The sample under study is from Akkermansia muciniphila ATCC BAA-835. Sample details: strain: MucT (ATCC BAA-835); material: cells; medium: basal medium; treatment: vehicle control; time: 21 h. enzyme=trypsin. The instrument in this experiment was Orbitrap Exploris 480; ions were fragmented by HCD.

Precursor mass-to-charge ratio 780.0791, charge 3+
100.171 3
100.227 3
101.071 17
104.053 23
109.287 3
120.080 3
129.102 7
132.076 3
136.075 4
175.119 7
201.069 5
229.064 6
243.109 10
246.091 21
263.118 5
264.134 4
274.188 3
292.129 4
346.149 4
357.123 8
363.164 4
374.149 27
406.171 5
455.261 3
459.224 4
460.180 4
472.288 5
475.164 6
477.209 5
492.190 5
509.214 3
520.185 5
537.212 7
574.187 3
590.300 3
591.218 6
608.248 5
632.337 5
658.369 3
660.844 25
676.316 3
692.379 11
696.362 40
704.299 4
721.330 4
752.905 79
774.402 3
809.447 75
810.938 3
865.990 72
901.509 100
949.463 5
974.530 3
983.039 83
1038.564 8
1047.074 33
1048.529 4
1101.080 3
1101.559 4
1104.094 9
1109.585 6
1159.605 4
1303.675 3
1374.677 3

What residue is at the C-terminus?
R, that is, arginine.

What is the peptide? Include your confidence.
{"MNQYALILAGGSGTRFWPLSR": 0.99}

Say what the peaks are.
101.071	Q immonium
104.053	M immonium
120.080	F immonium
136.075	Y immonium
175.119	y1
229.064	b2-17
243.109	NQ internal
246.091	b2
264.134	QY-28 internal
292.129	QY internal
357.123	b3-17
363.164	QYA internal
374.149	b3
406.171	NQY internal
455.261	y4-17
472.288	y4
477.209	NQYA internal
509.214	a4
520.185	b4-17
537.212	b4
591.218	b5-17
608.248	b5
632.337	y11(2+)
658.369	y5
660.844	y12(2+)
696.362	y13(2+)
721.330	b6
752.905	y14(2+)
774.402	prec-17(3+)
809.447	y15(2+)
865.990	y16(2+)
901.509	y17(2+)
974.530	y18-17(2+)
983.039	y18(2+)
1038.564	y19-17(2+)
1047.074	y19(2+)
1104.094	y20(2+)

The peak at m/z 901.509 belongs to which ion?
m/z 901.509 is y17(2+): the last 17 residues (ALILAGGSGTRFWPLSR), charge 2+.